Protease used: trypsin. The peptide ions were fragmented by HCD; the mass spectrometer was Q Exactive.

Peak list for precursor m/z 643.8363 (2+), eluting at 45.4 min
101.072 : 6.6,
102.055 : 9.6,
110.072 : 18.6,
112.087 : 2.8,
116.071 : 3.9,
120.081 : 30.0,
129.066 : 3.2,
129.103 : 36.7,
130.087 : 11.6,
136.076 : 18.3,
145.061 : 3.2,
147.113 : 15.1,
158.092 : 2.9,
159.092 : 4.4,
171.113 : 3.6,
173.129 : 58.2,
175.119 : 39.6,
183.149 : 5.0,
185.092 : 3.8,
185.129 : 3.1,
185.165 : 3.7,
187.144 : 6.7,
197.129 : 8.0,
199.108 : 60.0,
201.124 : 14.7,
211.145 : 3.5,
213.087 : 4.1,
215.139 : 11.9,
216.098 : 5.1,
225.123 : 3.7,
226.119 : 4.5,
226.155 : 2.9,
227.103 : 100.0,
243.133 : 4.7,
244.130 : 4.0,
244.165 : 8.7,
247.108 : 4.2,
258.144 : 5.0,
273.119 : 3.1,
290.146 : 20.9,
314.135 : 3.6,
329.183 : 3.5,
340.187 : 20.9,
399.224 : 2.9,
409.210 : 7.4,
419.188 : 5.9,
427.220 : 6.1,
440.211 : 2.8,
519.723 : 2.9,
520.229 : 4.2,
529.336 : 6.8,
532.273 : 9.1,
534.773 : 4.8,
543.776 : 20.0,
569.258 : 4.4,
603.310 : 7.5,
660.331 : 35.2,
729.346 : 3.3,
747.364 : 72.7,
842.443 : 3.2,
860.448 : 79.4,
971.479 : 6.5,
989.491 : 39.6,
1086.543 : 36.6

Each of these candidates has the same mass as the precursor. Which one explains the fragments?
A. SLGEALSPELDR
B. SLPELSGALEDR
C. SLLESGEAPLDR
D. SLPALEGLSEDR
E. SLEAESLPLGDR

Answer B: SLPELSGALEDR.

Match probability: 0.99
Fragment ions: {"GA-CO internal": 101.072, "immonium E": 102.055, "immonium R-NH3": 112.087, "GA internal": 129.066, "SG internal": 145.061, "y1-NH3": 158.092, "a2": 173.129, "y1": 175.119, "LP-CO internal": 183.149, "AL internal": 185.129, "PE-CO internal": 199.108, "b2": 201.124, "LP internal": 211.145, "EL-CO internal": 215.139, "SGA internal": 216.098, "EL-H2O internal": 225.123, "PE internal": 227.103, "EL internal": 243.133, "LSG internal": 258.144, "y2-NH3": 273.119, "y2": 290.146, "LSGA internal": 329.183, "LPE internal": 340.187, "a4": 399.224, "b4-H2O": 409.210, "y3": 419.188, "b4": 427.220, "y4": 532.273, "y10-H2O^2": 534.773, "y10^2": 543.776, "y5": 603.310, "y6": 660.331, "y7-H2O": 729.346, "y7": 747.364, "y8-H2O": 842.443, "y8": 860.448, "y9-H2O": 971.479, "y9": 989.491, "y10": 1086.543}